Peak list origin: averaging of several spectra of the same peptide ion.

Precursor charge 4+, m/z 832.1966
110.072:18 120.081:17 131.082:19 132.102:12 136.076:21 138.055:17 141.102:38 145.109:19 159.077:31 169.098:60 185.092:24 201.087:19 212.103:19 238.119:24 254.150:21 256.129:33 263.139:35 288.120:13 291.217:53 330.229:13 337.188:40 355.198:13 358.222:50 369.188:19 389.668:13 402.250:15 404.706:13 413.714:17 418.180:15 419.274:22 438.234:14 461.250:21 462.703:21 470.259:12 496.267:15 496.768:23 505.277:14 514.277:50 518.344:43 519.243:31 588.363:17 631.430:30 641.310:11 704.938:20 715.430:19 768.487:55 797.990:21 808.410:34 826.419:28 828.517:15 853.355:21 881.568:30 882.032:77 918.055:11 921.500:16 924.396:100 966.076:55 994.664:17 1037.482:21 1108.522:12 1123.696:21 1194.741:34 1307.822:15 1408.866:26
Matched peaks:
291.22  y1
419.27  y2
518.34  y3
631.43  y4
768.49  y5
881.57  y6
994.66  y7
1123.70  y8
1194.74  y9
1307.82  y10
1408.87  y11
704.94  y11++
797.99  y13++
882.03  y15++
588.36  y15+++
966.08  y17++
358.22  b3
853.36  b8
924.40  b9
1037.48  b10
1108.52  b11
402.25  y2-NH3
514.28  b5-H3PO4
826.42  b9-H3PO4
330.23  a3
131.08  internal-AS-CO
141.10  internal-PA-CO
159.08  internal-AS
169.10  internal-PA
185.09  internal-PS
201.09  internal-AE
238.12  internal-PAS-H2O
256.13  internal-PAS
288.12  internal-SAE
337.19  internal-PAPA
355.20  internal-PASV
110.07  immonium H
145.11  tag ion
What it could be:
1) (itraq4)-GGVSS(ph)PSGALASAEPAPASVTLAELLHLVQK(itraq4)	0.75
2) (itraq4)-GGVS(ph)SPSGALASAEPAPASVTLAELLHLVQK(itraq4)	0.20
The doubt is over which residue is modified.

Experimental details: Species sampled: Mus musculus. MS/MS fragmentation: HCD.